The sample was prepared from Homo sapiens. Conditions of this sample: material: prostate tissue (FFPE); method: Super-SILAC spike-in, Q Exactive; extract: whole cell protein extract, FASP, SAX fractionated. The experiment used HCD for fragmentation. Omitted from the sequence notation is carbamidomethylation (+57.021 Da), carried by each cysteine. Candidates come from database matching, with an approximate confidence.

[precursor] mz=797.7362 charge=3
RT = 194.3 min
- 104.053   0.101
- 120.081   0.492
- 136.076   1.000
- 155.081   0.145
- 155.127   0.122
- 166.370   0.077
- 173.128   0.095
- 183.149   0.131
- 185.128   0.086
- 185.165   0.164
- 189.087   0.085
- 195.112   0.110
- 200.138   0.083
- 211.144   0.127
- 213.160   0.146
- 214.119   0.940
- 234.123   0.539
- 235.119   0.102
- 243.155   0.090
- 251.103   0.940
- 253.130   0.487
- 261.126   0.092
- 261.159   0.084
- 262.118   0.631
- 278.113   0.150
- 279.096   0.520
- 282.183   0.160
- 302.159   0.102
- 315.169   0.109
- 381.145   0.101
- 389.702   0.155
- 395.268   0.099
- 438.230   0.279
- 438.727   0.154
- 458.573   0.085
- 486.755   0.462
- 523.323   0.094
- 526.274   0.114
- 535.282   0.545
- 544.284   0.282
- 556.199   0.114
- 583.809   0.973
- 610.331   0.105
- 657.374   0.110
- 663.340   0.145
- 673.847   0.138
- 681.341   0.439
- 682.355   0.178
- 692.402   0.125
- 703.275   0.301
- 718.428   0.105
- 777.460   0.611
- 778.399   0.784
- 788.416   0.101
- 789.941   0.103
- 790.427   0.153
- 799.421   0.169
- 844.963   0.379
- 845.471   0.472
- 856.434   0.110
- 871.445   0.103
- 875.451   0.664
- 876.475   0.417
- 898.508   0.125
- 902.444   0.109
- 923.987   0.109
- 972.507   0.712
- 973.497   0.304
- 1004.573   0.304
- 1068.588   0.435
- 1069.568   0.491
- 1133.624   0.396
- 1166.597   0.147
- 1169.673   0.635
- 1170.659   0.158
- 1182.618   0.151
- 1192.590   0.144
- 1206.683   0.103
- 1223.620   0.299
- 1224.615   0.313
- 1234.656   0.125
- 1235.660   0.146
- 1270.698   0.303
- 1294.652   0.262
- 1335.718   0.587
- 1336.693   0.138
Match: DYYNFPLALAGPPPPPPPPHPH (secure)
Calculated monoisotopic mass: 2390.1848 Da | Precursor mass error: +0.8 ppm | Share of listed intensity explained: 58% | Bonds covered: 12 of 21 | Protein: Androgen receptor (AR, P10275) | Location: 363-384 | Order taken from the database: D1-Y2, Y3-N4, P6-L9, P17-H20, P21-H22
Peak assignments: 120.081 -> immonium F | 136.076 -> immonium Y | 155.081 -> GP internal | 183.149 -> PL-CO internal | 185.128 -> LA internal | 195.112 -> PP internal | 211.144 -> PL internal | 234.123 -> NF-CO internal | 235.119 -> y2-H2O | 251.103 -> a2 | 253.130 -> y2 | 262.118 -> NF internal | 278.113 -> YN internal | 279.096 -> b2 | 282.183 -> PLA internal | 389.702 -> y7²⁺ | 395.268 -> PLAL internal | 438.230 -> y8²⁺ | 486.755 -> y9²⁺ | 523.323 -> PLALAG internal | 526.274 -> PPPPH internal | 535.282 -> y10²⁺ | 556.199 -> b4 | 583.809 -> y11²⁺ | 681.341 -> y6 | 703.275 -> b5 | 778.399 -> y7 | 844.963 -> y17²⁺ | 845.471 -> y17²⁺ M+1 | 875.451 -> y8 | 972.507 -> y9 | 1069.568 -> y10 | 1166.597 -> y11 | 1223.620 -> y12 | 1224.615 -> y12 M+1 | 1294.652 -> y13